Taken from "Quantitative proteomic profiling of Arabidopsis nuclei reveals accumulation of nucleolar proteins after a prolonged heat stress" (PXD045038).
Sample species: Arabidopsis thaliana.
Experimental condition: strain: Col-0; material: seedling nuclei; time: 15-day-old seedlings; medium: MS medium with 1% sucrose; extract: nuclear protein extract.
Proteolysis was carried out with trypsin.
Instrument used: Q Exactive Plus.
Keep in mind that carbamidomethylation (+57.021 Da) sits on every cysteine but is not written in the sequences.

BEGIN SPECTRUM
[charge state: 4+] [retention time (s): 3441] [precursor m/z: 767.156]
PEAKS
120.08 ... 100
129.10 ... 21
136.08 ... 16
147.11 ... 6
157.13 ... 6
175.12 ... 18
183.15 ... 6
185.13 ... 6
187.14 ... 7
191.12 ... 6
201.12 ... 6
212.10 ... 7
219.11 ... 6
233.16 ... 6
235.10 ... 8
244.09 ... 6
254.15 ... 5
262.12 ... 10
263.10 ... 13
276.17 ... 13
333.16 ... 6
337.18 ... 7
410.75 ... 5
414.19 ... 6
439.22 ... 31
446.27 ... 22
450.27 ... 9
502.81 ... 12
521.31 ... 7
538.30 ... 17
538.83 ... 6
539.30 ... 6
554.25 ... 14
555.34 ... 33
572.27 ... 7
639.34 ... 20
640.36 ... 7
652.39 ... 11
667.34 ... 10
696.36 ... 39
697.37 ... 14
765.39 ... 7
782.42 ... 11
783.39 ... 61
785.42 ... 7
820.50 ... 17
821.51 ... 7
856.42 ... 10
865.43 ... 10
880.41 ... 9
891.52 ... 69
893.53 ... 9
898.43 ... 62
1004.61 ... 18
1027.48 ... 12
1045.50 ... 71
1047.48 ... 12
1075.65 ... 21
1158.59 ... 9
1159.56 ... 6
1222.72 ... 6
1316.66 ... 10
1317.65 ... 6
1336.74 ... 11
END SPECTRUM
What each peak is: 175.12: y1; 276.17: y2; 439.22: y3; 538.30: y4; 639.34: y5; 696.36: y6; 783.39: y7; 898.43: y8; 1045.50: y9; 1158.59: y10; 1316.66: y12; 865.43: y17^2+; 555.34: b5; 652.39: b6; 820.50: b8; 410.75: b8^2+; 891.52: b9; 446.27: b9^2+; 1004.61: b10; 502.81: b10^2+; 1075.65: b11; 1222.72: b12; 1336.74: b13; 765.39: y7-18; 880.41: y8-18; 1027.48: y9-18; 856.42: y17-18^2+; 157.13: int. AI-28; 185.13: int. AI; 191.12: int. AF-28; 201.12: int. TV; 212.10: int. NP; 219.11: int. AF; 262.12: int. FN; 263.10: int. FD; 337.18: int. PPAA; 521.31: int. PPAAIA; 120.08: F immonium; 136.08: Y immonium
Rank 1: KVVDLPPAAIAFNPSTGAGTIFDSGTVYTR, 0.99
Intensity explained: 80%
Cleavages seen: 19 of 29
Neutral mass: 3064.595 Da
Residues whose order the peaks leave open: K1-L5, P7-A8, P14-A18, G19-T20